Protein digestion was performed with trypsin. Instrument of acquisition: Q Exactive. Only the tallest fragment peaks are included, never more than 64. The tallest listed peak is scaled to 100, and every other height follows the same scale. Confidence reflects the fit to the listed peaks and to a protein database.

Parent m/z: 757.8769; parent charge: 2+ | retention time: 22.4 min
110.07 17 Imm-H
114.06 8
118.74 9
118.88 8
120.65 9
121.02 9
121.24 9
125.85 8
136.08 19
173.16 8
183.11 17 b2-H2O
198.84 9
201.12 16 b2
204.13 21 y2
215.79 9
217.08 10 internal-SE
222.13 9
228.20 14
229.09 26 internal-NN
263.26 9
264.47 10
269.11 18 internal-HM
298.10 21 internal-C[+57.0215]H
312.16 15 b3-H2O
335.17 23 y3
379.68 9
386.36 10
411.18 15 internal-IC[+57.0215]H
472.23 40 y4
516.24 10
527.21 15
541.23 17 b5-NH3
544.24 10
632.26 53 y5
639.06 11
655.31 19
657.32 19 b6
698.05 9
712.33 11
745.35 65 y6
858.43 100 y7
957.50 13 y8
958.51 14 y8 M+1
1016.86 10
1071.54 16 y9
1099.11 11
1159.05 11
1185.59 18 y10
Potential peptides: {"ISENNVIIC[+57.0215]HMGK": "confident, 99%"}
Calculated mass: 1513.7381 Da | Matched intensity: 66% | Bonds covered: 10 of 12 | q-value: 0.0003 | Neutral mass: 1513.739 Da | Order not shown by the fragments: I1-S2, G12-K13